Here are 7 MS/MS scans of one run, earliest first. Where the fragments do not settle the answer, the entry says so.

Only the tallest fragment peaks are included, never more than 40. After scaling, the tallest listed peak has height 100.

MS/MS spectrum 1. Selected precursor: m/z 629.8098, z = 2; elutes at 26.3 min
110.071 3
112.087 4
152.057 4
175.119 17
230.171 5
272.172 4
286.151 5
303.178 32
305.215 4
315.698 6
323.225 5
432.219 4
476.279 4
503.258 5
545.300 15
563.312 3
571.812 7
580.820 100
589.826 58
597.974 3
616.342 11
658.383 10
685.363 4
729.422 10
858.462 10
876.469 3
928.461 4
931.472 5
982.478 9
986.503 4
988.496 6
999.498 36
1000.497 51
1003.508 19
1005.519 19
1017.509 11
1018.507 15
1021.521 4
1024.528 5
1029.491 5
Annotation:
- y1 +R, 175.119
- y2 +Q, 303.178
- y3 +E, 432.219
- y4 +A, 503.258
- y5 +L, 616.342
- b2 +[+304.2071]-GN, 476.279
- y2-NH3, 286.151
- y6-H3PO4, 685.363
- b3-H3PO4, 545.300
- b4-H3PO4, 658.383
- b5-H3PO4, 729.422
- b6-H3PO4, 858.462
- parent-H3PO4++, 580.820
- immonium R-NH3, 112.087
- tag ion, 305.215
Match: [+304.2071]-GNS[+79.9663]LAEQR (prob. 99%)
Calculated mass: 1257.6039 Da | Bond coverage: 6 of 7

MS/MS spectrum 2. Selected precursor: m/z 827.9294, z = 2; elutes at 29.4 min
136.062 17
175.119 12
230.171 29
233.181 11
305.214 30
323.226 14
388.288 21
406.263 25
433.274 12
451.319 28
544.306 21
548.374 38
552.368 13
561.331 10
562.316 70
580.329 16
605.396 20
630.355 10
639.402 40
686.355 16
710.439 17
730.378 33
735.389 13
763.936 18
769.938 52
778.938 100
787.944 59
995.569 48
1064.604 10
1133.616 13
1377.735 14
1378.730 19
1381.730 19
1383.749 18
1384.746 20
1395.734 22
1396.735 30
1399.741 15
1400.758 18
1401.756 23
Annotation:
- y1 +K[+304.2071], 451.319
- y2 +T, 552.368
- y3 +S, 639.402
- y4 +A, 710.439
- y7 +PST, 995.569
- b1 +[+304.2071]-T, 406.263
- b3-H3PO4, 562.316
- parent-H3PO4++, 778.938
- tag ion, 305.214
Match: [+304.2071]-TSS[+79.9663]PSTASTK[+304.2071] (prob. 90%)
Calculated mass: 1653.8472 Da | Bond coverage: 6 of 9

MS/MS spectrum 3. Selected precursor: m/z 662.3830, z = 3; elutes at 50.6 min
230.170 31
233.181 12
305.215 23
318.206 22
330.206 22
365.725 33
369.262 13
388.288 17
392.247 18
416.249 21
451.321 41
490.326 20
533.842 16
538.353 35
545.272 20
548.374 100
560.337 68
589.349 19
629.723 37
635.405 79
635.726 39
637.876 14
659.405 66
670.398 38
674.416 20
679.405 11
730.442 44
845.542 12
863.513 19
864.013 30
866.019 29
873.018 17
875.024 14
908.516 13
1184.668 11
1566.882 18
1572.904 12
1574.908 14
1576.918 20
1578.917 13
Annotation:
- y1 +K[+304.2071], 451.321
- y2 +P, 548.374
- b1++ +[+304.2071]-K[+304.2071], 369.262
- b3++ +IE, 490.326
- b4++ +S, 533.842
- y4-H3PO4, 674.416
- y6-H3PO4, 908.516
- b7-H3PO4++, 670.398
- parent-H3PO4+++, 629.723
- tag ion, 305.215
Match: [+304.2071]-K[+304.2071]IESFGS[+79.9663]PK[+304.2071] (prob. 95%)
Calculated mass: 1984.1216 Da | Bond coverage: 5 of 8

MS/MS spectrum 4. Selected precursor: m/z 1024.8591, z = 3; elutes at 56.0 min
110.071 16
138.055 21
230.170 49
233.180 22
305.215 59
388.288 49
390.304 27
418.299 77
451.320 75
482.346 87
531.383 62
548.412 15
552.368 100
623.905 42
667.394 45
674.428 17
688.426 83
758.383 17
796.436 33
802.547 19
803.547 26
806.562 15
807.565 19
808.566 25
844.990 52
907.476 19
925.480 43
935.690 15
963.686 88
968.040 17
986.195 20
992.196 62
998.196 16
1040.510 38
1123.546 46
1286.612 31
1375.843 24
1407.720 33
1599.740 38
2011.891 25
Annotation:
- y1 +K[+304.2071], 451.320
- y2 +T, 552.368
- y3 +D, 667.394
- y4 +E, 796.436
- y5 +E, 925.480
- y6 +D, 1040.510
- b1 +[+304.2071]-L, 418.299
- b2 +L, 531.383
- b3 +K[+304.2071], 963.686
- b3++, 482.346
- b6++ +PGE, 623.905
- b7 +E, 1375.843
- b7++, 688.426
- b10++ +PSE, 844.990
- y5-H2O, 907.476
- y7-H3PO4, 1123.546
- y8-H3PO4, 1286.612
- y11-H3PO4, 1599.740
- y15-H3PO4, 2011.891
- b12-H3PO4++, 968.040
- a1, 390.304
- a3, 935.690
- parent-H3PO4+++, 992.196
- tag ion, 305.215
Match: [+304.2071]-LLK[+304.2071]PGEEPSEYT[+79.9663]DEEDTK[+304.2071] (prob. 99%)
Calculated mass: 3071.5409 Da | Bond coverage: 12 of 17

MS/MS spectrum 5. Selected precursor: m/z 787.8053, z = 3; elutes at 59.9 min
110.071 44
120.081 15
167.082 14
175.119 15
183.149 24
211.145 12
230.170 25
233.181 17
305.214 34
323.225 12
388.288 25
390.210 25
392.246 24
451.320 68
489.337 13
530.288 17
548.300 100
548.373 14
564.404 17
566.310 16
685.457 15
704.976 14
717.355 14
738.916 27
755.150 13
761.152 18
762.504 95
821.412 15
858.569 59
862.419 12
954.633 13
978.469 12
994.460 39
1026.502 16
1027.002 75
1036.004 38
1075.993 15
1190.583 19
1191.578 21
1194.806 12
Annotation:
- y1 +K[+304.2071], 451.320
- y2 +L, 564.404
- y4 +PT, 762.504
- y5 +K[+304.2071], 1194.806
- y7++ +LT, 704.976
- y10++ +PPI, 858.569
- b1 +[+304.2071]-S, 392.246
- b3-H3PO4, 548.300
- parent-H3PO4+++, 755.150
- int(PPILTK[+304.2071]), 954.633
- tag ion, 305.214
Match: [+304.2071]-SSS[+79.9663]PPILTK[+304.2071]PTLK[+304.2071] (prob. 85%) or [+304.2071]-SS[+79.9663]SPPILTK[+304.2071]PTLK[+304.2071] (prob. 10%)
Positional isomers that this scan does not fully resolve.
Calculated mass: 2360.3902 Da | Bond coverage: 7 of 12

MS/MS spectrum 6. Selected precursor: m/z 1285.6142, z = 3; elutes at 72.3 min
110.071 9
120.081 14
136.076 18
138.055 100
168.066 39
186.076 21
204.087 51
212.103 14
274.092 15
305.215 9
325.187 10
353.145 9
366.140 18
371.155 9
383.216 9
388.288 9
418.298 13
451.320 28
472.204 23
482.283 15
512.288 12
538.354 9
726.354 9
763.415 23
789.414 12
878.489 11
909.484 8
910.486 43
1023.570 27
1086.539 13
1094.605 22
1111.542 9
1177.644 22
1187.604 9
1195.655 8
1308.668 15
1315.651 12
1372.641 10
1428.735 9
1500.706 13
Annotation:
- y3 +HAR, 383.216
- y4 +V, 482.283
- y6 +ED, 726.354
- y10, 1111.542
- y13 +SSS, 1372.641
- y15 +GA, 1500.706
- b1 +[+304.2071]-I, 418.298
- b4 +TED, 763.415
- b5 +F, 910.486
- b6 +I, 1023.570
- b7 +A, 1094.605
- b8 +T, 1195.655
- b8-H2O, 1177.644
- immonium H, 110.071
- immonium F, 120.081
- immonium Y, 136.076
- tag ion, 305.215
Match: [+304.2071]-ITEDFIATYQANYGFSNDGASSSTANVEDVHAR (prob. 90%)
Calculated mass: 3853.7992 Da | Bond coverage: 12 of 32

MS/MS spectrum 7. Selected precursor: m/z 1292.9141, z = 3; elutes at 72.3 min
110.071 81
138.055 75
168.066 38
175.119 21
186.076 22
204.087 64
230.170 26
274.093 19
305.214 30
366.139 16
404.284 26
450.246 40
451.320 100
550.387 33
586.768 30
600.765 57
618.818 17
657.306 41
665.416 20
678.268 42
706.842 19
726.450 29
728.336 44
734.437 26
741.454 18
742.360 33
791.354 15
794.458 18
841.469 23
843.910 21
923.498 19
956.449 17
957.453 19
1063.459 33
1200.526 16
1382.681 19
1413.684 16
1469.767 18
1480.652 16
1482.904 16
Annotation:
- y1 +K[+304.2071], 451.320
- y3 +FQ, 726.450
- y4 +D, 841.469
- y10, 1469.767
- b1 +[+304.2071]-V, 404.284
- immonium H, 110.071
- tag ion, 305.214
Match: [+304.2071]-VLS[+79.9663]GNC[+57.0215]NHQEGTSS[+79.9663]DDELPSAEMIDFQK[+304.2071] (prob. 20%) or [+304.2071]-VLS[+79.9663]GNC[+57.0215]NHQEGTS[+79.9663]SDDELPSAEMIDFQK[+304.2071] (prob. 20%) or [+304.2071]-VLS[+79.9663]GNC[+57.0215]NHQEGT[+79.9663]SSDDELPSAEMIDFQK[+304.2071] (prob. 10%)
Positional isomers that this scan does not fully resolve.

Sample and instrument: This sample is of Homo sapiens origin. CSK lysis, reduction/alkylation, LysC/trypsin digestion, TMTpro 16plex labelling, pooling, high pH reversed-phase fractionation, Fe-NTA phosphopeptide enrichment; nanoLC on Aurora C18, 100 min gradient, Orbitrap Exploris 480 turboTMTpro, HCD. Sample details: strain: HEC-50B; material: cells; time: 12 days culture; extract: phosphopeptides (Fe-NTA enrichment); mixed conditions: wild type and MAPK14 knockout, 2D monolayer and 3D spheroid; fraction: 3. The digestion used trypsin. Spectra were recorded on Orbitrap Exploris 480 using HCD fragmentation.